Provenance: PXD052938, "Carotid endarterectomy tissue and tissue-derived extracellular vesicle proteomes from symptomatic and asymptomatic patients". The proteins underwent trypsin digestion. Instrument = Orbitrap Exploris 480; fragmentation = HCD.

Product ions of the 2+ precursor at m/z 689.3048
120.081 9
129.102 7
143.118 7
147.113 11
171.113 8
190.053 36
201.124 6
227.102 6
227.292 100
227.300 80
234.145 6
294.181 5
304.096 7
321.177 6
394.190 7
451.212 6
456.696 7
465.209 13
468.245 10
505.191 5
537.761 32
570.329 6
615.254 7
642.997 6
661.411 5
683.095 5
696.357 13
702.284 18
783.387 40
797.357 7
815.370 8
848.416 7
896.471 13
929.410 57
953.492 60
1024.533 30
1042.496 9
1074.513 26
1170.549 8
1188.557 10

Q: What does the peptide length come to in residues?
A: A total of 10 residues.

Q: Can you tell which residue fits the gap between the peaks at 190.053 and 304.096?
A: The peaks are 114.043 apart, matching asparagine (N) with residue mass 114.043.

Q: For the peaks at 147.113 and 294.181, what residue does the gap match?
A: Delta = 147.068; match: phenylalanine (F) (residue mass 147.068).

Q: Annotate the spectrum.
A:
- 120.081: F immonium
- 129.102: y1-H2O+
- 147.113: y1+
- 190.053: b1+
- 294.181: y2+
- 304.096: b2+
- 505.191: internal-PEYD
- 537.761: y8++
- 570.329: y4+
- 848.416: y6+
- 1074.513: y8+
- 1170.549: y9-H2O+
- 1188.557: y9+

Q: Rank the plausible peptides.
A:
#1 (+42.01)-M(+15.99)NPEYDYLFK: confident
Probably co-isolated: FDHTNSLNIAGLSLDFSSK, 3+, precursor 689.34. Ions: y2+ 234.145, y3+ 321.177, y4+ 468.245, b5+ 615.254, y6+ 696.357, b6+ 702.284, y7+ 783.387, b7+ 815.370, y8+ 896.471, b8+ 929.410, y9+ 953.492, y10+ 1024.533, b9+ 1042.496